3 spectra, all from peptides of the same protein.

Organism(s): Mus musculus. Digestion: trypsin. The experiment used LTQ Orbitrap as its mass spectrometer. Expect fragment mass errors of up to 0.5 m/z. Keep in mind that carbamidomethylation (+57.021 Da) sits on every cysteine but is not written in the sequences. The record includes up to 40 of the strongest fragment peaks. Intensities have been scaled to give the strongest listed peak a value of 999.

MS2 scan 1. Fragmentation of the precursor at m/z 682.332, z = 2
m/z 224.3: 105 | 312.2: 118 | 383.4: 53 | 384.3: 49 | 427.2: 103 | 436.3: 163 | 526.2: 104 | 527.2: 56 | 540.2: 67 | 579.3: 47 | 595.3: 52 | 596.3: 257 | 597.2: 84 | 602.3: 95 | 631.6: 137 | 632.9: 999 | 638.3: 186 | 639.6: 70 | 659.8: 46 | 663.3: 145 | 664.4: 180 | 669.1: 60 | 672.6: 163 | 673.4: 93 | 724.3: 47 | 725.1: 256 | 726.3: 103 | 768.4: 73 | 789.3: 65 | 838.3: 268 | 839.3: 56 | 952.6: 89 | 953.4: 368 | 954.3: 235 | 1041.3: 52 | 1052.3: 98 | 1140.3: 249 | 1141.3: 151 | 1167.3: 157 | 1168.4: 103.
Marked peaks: 224.3 y2, 312.2 b3, 383.4 a4, 436.3 y4, 526.2 b5, 579.3 y5-NH3, 596.3 y5, 597.2 y5 13C, 632.9 y11²⁺, 725.1 y6, 726.3 y6 13C, 768.4 b7, 838.3 y7, 839.3 y7 13C, 953.4 y8, 954.3 y8 13C, 1052.3 y9, 1140.3 b10, 1141.3 b10 13C, 1167.3 y10, 1168.4 y10 13C
Best hit: VPDVDLECPDAK[+6.0201]
Confidence: 99%
Other contenders: none

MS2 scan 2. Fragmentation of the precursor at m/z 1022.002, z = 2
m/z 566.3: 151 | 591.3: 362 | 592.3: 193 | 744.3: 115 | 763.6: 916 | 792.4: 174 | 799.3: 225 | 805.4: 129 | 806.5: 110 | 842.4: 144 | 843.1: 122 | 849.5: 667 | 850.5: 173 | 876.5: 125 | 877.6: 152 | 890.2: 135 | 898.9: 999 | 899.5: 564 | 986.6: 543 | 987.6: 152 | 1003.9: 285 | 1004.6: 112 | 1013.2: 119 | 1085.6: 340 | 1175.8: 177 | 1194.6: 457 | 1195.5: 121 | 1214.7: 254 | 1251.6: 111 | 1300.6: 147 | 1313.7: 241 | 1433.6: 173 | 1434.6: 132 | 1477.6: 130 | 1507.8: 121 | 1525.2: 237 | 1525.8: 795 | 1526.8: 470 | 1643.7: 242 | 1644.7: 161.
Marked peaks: 566.3 y4, 763.6 y13²⁺, 792.4 y6, 799.3 y14²⁺, 842.4 y15²⁺, 849.5 y7, 850.5 y7 13C, 890.2 y16-H2O²⁺, 898.9 y16²⁺, 986.6 y8, 987.6 y8 13C, 1013.2 precursor-H2O²⁺, 1085.6 y9, 1194.6 b11, 1195.5 b11 13C, 1214.7 y10, 1251.6 b12, 1313.7 y11, 1477.6 b14, 1507.8 y13-H2O, 1525.8 y13, 1526.8 y13 13C
Best hit: MDISAPDVEVHGPEWNLK[+6.0201]
Confidence: 99%
Other contenders: none

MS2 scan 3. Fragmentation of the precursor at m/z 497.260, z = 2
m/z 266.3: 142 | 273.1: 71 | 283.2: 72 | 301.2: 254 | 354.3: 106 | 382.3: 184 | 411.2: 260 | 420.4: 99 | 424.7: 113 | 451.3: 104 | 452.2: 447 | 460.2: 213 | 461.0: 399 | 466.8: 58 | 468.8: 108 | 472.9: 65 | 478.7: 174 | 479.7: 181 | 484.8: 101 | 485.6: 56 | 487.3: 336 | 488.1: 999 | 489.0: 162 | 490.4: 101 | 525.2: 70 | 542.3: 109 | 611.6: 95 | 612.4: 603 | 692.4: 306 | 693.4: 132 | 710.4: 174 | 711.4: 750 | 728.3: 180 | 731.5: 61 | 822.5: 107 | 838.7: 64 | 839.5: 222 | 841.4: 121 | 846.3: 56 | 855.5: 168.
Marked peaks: 266.3 y2, 283.2 b3, 354.3 a4, 382.3 b4, 420.4 y7²⁺, 452.2 y4, 468.8 y8²⁺, 488.1 precursor-H2O²⁺, 525.2 b5-NH3, 542.3 b5, 612.4 y5, 710.4 b7-H2O, 711.4 y6, 728.3 b7, 839.5 y7, 841.4 b8
Best hit: GPQVCGELK[+6.0201]
Confidence: 99%
Other contenders: none

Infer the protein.
AHNAK nucleoprotein (Ahnak, E9Q616).